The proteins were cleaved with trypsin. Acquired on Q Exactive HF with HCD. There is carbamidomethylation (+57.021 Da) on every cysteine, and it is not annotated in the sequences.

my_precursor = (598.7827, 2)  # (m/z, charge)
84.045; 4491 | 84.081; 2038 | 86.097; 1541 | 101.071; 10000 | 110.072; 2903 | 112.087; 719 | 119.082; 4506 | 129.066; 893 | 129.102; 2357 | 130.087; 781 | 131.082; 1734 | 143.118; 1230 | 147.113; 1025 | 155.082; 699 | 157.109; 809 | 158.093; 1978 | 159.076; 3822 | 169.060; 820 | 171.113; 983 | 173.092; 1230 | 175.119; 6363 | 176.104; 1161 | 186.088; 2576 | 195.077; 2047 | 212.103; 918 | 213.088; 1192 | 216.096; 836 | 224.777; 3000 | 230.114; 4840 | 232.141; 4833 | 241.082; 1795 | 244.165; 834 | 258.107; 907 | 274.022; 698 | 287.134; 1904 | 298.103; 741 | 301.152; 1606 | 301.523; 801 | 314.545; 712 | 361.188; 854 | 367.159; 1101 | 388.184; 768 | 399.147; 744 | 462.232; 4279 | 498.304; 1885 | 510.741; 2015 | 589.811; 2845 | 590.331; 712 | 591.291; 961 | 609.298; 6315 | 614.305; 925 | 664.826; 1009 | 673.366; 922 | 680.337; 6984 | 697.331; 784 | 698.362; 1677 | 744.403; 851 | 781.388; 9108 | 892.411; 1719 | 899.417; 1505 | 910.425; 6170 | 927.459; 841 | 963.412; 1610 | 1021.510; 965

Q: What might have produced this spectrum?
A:
1. TGQETAFTEGR - confident, 99%

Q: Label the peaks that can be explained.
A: 175.119 [y1]; 232.141 [y2]; 361.188 [y3]; 462.232 [y4]; 609.298 [y5]; 680.337 [y6]; 781.388 [y7]; 910.425 [y8]; 159.076 [b2]; 287.134 [b3]; 157.109 [y1-H2O]; 158.093 [y1-NH3]; 591.291 [y5-H2O]; 892.411 [y8-H2O]; 510.741 [y9-H2O^2]; 399.147 [b4-NH3]; 131.082 [a2]; 155.082 [int TA-H2O]; 173.092 [int TA]; 186.088 [int GQ]; 230.114 [int QE-CO]; 258.107 [int QE]; 84.045 [imm. E-H2O]; 101.071 [imm. Q]; 112.087 [imm. R-NH3]

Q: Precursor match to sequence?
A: Using the theoretical m/z of 598.7807, one obtains an error of +3.3 ppm.

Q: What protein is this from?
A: Acetyl-coenzyme A synthetase (acs, A0ABY6I953), residues 223 to 233.

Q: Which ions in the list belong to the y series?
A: y1, y2, y3, y4, y5, y6, y7 and y8.